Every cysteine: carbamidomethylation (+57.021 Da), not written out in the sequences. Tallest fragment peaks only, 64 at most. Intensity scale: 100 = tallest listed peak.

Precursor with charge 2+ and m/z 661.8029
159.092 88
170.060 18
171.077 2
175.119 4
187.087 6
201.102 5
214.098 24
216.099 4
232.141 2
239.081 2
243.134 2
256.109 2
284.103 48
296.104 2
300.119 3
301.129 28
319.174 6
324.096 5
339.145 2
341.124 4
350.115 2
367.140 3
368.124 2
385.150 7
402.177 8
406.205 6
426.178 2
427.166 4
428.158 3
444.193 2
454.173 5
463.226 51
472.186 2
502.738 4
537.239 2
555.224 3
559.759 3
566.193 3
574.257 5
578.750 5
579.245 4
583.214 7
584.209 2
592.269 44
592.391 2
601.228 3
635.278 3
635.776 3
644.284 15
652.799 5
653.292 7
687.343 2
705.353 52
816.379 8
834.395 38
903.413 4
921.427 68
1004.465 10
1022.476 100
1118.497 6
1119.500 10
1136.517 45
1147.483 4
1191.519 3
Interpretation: WNTSELEGSSGR (very high)
Modified residues: none
Molecular formula: C54H83N17O22
Error: +1.0 ppm
Matched intensity: 81%
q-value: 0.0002
From protein: Tardigrade-unique protein with predicted mitochondria targeting peptide 3 (ATPM3, A0A0E3VIU6)
Protein's organism: Ramazzottius varieornatus
Precursor neutral mass: 1321.591 Da
Identified fragments: 159.092 immonium W | 175.119 y1 | 216.099 int. NT | 232.141 y2 | 243.134 int. EL | 284.103 b2-NH3 | 301.129 b2 | 319.174 y3 | 385.150 b3-NH3 | 402.177 b3 | 406.205 y4 | 463.226 y5 | 472.186 b4-NH3 | 502.738 y10-H2O++ | 559.759 y11-H2O++ | 574.257 y6-H2O | 592.269 y6 | 601.228 b5-NH3 | 652.799 p-H2O++ | 653.292 p-NH3++ | 687.343 y7-H2O | 705.353 y7 | 816.379 y8-H2O | 834.395 y8 | 903.413 y9-H2O | 921.427 y9 | 1004.465 y10-H2O | 1022.476 y10 | 1119.500 y11-NH3 | 1136.517 y11

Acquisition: Species listed for the study: Ramazzottius varieornatus and Hypsibius exemplaris. Conditions of this sample: material: storage cells; treatment: starved 48 h. Proteolysis was carried out with trypsin. The peptide ions were fragmented by HCD; the mass spectrometer was Orbitrap Exploris 480.